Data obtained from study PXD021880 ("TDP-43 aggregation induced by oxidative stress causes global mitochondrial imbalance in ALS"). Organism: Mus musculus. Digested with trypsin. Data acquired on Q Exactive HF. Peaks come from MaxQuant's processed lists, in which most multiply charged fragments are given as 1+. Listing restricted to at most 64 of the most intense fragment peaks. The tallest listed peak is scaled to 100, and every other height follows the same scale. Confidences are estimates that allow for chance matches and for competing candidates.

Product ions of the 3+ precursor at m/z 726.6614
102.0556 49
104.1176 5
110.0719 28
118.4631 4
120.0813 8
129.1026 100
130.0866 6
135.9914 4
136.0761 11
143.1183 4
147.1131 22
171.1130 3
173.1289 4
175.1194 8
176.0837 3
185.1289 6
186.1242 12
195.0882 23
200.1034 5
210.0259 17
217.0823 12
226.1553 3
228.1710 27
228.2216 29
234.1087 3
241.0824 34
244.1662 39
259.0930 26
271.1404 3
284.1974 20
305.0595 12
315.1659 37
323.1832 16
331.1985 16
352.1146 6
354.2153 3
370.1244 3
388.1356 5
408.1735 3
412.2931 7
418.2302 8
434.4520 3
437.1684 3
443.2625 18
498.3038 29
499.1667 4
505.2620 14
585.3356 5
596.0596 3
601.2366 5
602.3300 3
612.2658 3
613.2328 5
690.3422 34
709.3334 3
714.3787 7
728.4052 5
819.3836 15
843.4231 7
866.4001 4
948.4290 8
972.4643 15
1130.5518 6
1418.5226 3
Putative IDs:
* KAQAVSEEEEEEEGQSSSPK (prob. 99%)
Mods: none; Calculated monoisotopic mass: 2176.9608 Da; Explained intensity: 46%; Backbone bonds with an ion: 13 of 19; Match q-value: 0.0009; Organism: Mus musculus; Observed mass: 2176.962 Da; Order not shown by the fragments: K1-V5, G14-Q15
Annotation: y1-H2O (129.1026), imm E (102.0556), y2 (244.1662), y7 (690.3422), b5 (498.3038), y1 (147.1131), y3 (331.1985), y8 (819.3836), b9 (972.4643), y5 (505.2620), y4 (418.2302), y9 (948.4290), b8 (843.4231), b7 (714.3787), y1-NH3 (130.0866), EEE internal (388.1356), b6 (585.3356), AQA internal (271.1404), EEE-H2O internal (370.1244), y2-H2O (226.1553)